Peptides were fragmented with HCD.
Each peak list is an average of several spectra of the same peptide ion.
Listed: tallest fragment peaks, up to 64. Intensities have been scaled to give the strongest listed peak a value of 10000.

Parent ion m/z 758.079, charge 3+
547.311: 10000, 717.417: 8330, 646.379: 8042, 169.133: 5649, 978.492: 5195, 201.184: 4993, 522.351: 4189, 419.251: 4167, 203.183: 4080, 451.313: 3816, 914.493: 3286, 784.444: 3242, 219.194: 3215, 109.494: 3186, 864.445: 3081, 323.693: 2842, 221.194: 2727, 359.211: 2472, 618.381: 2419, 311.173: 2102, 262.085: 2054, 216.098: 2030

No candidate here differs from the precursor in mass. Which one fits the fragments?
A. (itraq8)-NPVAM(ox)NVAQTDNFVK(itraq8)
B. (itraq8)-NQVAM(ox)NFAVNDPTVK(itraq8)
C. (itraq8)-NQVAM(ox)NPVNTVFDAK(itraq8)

The answer is C. Compare the matched b and y ions: 2 for A, 7 for B and 9 for C.

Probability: 99%
Fragment ions:
m/z 547.311: b2
m/z 717.417: b4
m/z 646.379: b3
m/z 978.492: b6
m/z 522.351: y2
m/z 419.251: b1
m/z 451.313: y1
m/z 914.493: b6-CH4SO
m/z 784.444: y4
m/z 864.445: b5
m/z 618.381: a3
m/z 311.173: internal-NPV
m/z 262.085: internal-M(ox)N
m/z 216.098: internal-NT